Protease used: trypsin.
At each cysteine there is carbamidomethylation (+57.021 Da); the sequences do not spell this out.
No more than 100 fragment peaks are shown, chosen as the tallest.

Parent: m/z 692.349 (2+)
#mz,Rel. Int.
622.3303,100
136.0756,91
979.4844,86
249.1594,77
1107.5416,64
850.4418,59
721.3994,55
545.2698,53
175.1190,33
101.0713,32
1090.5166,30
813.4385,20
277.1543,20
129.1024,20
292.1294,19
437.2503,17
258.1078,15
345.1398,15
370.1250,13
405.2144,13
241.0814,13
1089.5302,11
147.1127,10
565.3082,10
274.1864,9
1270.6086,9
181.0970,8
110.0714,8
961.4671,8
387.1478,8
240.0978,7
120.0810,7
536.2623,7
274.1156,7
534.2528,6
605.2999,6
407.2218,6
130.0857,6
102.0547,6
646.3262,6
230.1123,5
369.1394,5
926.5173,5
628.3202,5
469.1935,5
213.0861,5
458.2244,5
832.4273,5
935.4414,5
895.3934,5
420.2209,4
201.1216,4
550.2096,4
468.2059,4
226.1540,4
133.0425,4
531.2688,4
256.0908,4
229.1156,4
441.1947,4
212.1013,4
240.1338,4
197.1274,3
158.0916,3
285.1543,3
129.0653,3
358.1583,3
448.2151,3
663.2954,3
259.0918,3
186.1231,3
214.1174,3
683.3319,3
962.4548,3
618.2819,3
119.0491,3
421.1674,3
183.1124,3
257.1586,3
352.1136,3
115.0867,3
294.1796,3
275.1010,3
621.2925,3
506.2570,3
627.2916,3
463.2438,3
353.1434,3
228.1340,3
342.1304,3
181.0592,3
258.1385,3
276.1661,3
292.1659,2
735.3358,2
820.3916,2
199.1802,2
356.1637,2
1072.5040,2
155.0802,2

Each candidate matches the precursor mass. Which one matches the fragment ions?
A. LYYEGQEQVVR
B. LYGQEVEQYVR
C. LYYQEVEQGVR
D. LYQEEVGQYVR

Result: D, LYQEEVGQYVR. b and y ions matched: 5 for A, 7 for B, 5 for C and 14 for D.

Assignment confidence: 0.99
Interpreted peaks:
175.12	y1 +R
274.19	y2 +V
437.25	y3 +Y
565.31	y4 +Q
622.33	y5 +G
721.40	y6 +V
850.44	y7 +E
979.48	y8 +E
1107.54	y9 +Q
1270.61	y10 +Y
277.15	b2 +LY
405.21	b3 +Q
534.25	b4 +E
663.30	b5 +E
158.09	y1-NH3
257.16	y2-NH3
420.22	y3-NH3
605.30	y5-NH3
832.43	y7-H2O
961.47	y8-H2O
962.45	y8-NH3
1089.53	y9-H2O
1090.52	y9-NH3
545.27	y9-H2O^2
627.29	y10-NH3^2
249.16	a2
506.26	a4
230.11	internal QE-CO
240.10	internal QE-H2O
241.08	internal EE-H2O
258.11	internal QE
259.09	internal EE
285.15	internal VGQ
292.13	internal YQ
358.16	internal EEV
369.14	internal QEE-H2O
387.15	internal QEE
448.22	internal VGQY
101.07	imm(Q)
102.05	imm(E)
136.08	imm(Y)